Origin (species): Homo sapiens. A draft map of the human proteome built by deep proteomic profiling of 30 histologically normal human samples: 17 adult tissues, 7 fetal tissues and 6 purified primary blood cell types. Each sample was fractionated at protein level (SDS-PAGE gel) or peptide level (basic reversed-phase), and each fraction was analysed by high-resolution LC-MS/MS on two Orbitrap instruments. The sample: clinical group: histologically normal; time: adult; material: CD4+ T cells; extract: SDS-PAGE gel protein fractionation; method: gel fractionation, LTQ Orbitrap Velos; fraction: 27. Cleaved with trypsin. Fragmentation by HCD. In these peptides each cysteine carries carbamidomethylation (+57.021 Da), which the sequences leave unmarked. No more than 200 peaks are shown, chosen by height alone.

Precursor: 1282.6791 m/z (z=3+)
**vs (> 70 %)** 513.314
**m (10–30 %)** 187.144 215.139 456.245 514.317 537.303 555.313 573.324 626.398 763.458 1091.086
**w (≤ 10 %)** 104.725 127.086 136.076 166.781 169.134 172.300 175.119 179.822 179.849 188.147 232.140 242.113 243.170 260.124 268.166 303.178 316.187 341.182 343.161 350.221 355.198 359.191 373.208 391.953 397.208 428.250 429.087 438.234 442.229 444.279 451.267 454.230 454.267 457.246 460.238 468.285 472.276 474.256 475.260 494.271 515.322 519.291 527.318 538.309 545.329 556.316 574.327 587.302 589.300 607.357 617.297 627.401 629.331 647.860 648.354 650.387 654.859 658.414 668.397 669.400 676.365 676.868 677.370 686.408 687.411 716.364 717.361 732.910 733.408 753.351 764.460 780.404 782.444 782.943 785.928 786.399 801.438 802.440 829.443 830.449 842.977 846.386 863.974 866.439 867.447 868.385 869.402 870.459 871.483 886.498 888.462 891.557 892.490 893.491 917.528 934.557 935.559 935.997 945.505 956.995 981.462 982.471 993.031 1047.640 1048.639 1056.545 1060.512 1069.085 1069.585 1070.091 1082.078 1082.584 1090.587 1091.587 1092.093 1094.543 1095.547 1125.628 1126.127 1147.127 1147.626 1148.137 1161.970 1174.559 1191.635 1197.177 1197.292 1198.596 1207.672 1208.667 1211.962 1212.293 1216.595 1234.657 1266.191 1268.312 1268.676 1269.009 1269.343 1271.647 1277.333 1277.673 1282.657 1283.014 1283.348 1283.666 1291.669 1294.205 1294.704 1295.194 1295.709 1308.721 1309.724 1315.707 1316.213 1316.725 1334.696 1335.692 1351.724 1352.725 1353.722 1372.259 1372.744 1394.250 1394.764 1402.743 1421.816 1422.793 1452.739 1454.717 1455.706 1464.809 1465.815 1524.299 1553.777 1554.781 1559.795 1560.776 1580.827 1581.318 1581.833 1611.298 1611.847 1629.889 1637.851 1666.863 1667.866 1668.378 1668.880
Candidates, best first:
1) TLTGTVIDSGDGVTHVIPVAEGYVIGSCIK(carb)HIPIAGR, firm, 99%
Theoretical neutral mass: 3845.0146 Da
Precursor error: +0.2 ppm
Taxon: Homo sapiens
Order taken from the database: T1-L2, G10-D11, G12-V13, T14-H15, P18-E21, P33-I34
Fragment assignments: 513.314 = y5, 514.317 = y5 iso1, 555.313 = b6-H2O, 763.458 = y7, 187.144 = a2, 626.398 = y6, 573.324 = b6, 456.245 = b5-H2O, 215.139 = b2, 1091.086 = y20++ iso1, 1351.724 = y12, 764.460 = y7 iso1, 1352.725 = y12 iso1, 668.397 = b7-H2O, 1090.587 = y20++, 934.557 = y8, 1667.866 = b17 iso1, 232.140 = y2, 303.178 = y3, 1464.809 = y13, 1147.626 = y21++ iso1, 1666.863 = b17, 556.316 = b6-H2O iso1, 676.868 = y12++ iso1, 686.408 = b7, 474.256 = b5, 1091.587 = y20++ iso2, 545.329 = a6, 801.438 = b8, 355.198 = b4-H2O, 1465.815 = y13 iso1, 1207.672 = y10, 1553.777 = b16, 676.365 = y12++, 316.187 = b3, 627.401 = y6 iso1, 1294.704 = y11, 1060.512 = b11, 733.408 = y13++ iso1, 454.230 = internal PVAEG, 1047.640 = y9, 732.910 = y13++, 935.559 = y8 iso1, 669.400 = b7-H2O iso1, 1148.137 = y21++ iso2, 1147.127 = y21++, 260.124 = internal TGT, 617.297 = internal PVAEGY, 359.191 = internal TGTV, 1668.880 = b17 iso2, 175.119 = y1, 397.208 = internal PVAE, 242.113 = internal TGT-H2O, 802.440 = b8 iso1, 268.166 = internal PVA, 1554.781 = b16 iso1, 1454.717 = b15, 687.411 = b7 iso1, 373.208 = b4, 515.322 = y5 iso2, 1581.318 = y30++ iso1, 1092.093 = y20++ iso3, 677.370 = y12++ iso2, 574.327 = b6 iso1, 1316.725 = y24++ iso2, 782.943 = y14++ iso1, 457.246 = b5-H2O iso1, 870.459 = b9-H2O, 1353.722 = y12 iso2, 136.076 = imm(Y), 1295.709 = y11 iso1, 1334.696 = y12-NH3, 451.267 = internal THVI, 1580.827 = y30++, 1216.595 = b13, 1316.213 = y24++ iso1, 1048.639 = y9 iso1, 1208.667 = y10 iso1, 1198.596 = b13-H2O, 1315.707 = y24++, 188.147 = a2 iso1, 1335.692 = y12-NH3 iso1, 892.490 = y16++, 888.462 = b9, 1082.078 = y20-NH3++, 1082.584 = y20-NH3++ iso1, 658.414 = a7, 782.444 = y14++, 863.974 = y15++, 647.860 = y11++, 475.260 = b5 iso1, 917.528 = y8-NH3, 1581.833 = y30++ iso2, 350.221 = internal HVI